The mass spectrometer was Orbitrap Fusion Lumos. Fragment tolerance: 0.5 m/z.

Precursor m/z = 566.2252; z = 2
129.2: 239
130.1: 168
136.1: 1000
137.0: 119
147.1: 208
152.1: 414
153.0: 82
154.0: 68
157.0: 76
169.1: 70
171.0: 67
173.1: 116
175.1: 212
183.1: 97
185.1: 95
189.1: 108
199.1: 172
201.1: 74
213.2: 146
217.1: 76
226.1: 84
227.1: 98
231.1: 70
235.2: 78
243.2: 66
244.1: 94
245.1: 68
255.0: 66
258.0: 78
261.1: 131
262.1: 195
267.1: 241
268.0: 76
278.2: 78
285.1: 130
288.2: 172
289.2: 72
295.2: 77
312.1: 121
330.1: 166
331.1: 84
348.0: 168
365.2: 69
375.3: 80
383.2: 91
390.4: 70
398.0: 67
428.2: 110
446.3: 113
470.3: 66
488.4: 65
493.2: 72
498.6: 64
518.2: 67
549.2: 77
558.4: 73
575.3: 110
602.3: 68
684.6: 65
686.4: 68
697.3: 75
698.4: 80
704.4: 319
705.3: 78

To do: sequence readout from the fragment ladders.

The neutral mass is 1130.436 Da for the 2+ precursor at m/z 566.2252.

y series (read from the C-terminus; start 19.018, water plus a proton):
y1 175.1: +156.1 = R
y2 288.2: +113.1 = L/I
y3 375.3: +87.1 = S
y4 446.3: +71.0 = A
y5 575.3: +129.0 = E
y6 704.4: +129.1 = E
Step from the last y ion to MH+: 427.0 = a gap, left open

b series, N-terminal end first, starting from the mass of a proton (1.007):
b2 261.1: +260.1 = perhaps E + M, or F + L/I, or L/I + M(+15.99), or P + Y (order unknown)
b 428.2: +167.1 = a gap, left open

So far the sequence reads [gap 260.1][gap 167.1]EEASLR, with masses in place of the unread parts. Read L as L or I.

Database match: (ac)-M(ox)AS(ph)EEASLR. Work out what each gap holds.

Gap 260.1 -> (ac)-M(ox)A (260.083)
Gap 167.1 -> S(ph) (166.998)
Calculated mass 1130.432 Da; observed 1130.436 Da.

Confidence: very high
Annotation:
y1: 175.1
b2-H2O: 243.2
b2: 261.1
y2: 288.2
b3-H3PO4: 330.1
y3: 375.3
b3: 428.2
y4: 446.3
y5-NH3: 558.4
y5: 575.3
y6-H2O: 686.4
y6: 704.4
y6 13C: 705.3